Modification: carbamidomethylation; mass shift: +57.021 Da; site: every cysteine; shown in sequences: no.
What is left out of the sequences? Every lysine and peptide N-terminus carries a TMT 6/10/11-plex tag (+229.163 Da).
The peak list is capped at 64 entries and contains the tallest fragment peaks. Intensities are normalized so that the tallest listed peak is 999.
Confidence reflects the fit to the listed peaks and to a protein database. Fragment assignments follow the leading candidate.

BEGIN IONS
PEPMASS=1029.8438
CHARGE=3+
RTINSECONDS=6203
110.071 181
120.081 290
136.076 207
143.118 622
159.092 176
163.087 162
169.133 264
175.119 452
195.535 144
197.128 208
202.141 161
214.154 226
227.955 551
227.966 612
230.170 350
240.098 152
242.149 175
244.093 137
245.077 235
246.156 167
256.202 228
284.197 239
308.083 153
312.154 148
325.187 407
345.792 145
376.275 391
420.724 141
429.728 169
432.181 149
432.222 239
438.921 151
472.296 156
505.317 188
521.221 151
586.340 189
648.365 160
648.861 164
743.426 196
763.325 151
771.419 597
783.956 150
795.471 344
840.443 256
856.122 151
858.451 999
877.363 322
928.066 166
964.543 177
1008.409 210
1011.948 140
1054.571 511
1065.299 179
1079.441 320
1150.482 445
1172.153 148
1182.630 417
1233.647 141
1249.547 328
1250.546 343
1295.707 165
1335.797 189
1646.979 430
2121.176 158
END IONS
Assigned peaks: 175.119 y1; 230.170 intact tag; 242.149 internal VAA; 284.197 internal IVA; 325.187 internal PVQ; 432.222 y3; 472.296 b2; 586.340 b3; 743.426 a5; 763.325 y6; 771.419 b5; 840.443 b6-H2O; 858.451 b6; 877.363 y7; 1008.409 y8; 1054.571 b8; 1079.441 y9; 1150.482 y10; 1182.630 b9; 1249.547 y11; 1250.546 y11 M+1; 1295.707 b10
Proposed sequence: ELNGQSPVQLSVDEIVAAMNSEDQER, probability 0.99
Chemical formula: C125[13C]4H212N35[15N]O49S
Calculated monoisotopic mass: 3086.5029 Da
Intensity explained: 45%
Cleavages seen: 15 of 25
Protein's organism: Drosophila melanogaster
Measured neutral mass: 3086.510 Da

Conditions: The material is from Drosophila melanogaster. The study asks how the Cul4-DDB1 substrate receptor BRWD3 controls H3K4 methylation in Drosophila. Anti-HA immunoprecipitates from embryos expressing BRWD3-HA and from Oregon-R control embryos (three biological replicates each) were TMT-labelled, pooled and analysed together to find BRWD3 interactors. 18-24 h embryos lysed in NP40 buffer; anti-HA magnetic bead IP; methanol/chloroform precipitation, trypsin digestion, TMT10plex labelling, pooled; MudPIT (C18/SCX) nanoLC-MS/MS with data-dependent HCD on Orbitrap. Sample details: material: embryos; time: 18-24 h after egg laying; extract: anti-HA immunoprecipitation; mixed conditions: BRWD3-HA IP and Oregon-R control IP, 3 replicates each. Proteins were subjected to digestion with trypsin. Instrument: Orbitrap Fusion; fragmentation: HCD.